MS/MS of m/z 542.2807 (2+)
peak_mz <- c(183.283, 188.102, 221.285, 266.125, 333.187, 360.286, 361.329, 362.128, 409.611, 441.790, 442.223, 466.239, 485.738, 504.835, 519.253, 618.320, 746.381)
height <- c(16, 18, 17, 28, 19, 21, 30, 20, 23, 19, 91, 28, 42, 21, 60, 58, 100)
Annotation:
y3 +ASR	333.187
y5 +GE	519.253
y6 +V	618.320
y7 +Q	746.381
y8++ +H	442.223
y9++ +S	485.738
b4	466.239
int. HQ	266.125
Candidate sequences:
#1 LSHQVGEASR [confident]
Chemical formula: C44H74N16O16; Theoretical neutral mass: 1082.5469 Da; Precursor error: -0.0 ppm; Matched intensity: 70%; Cleavages seen: 6 of 9; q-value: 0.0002; From protein: Acetyl-CoA carboxylase (ACC1, Q00955); Taxon: Saccharomyces cerevisiae; Neutral mass: 1082.547 Da

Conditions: Organism(s): Saccharomyces cerevisiae. Experimental condition: material: affinity pull-down eluate. Enzyme: trypsin. For these measurements the instrument was Orbitrap Fusion Lumos. Fragments with a clear isotope pattern were recalculated as singly charged ions.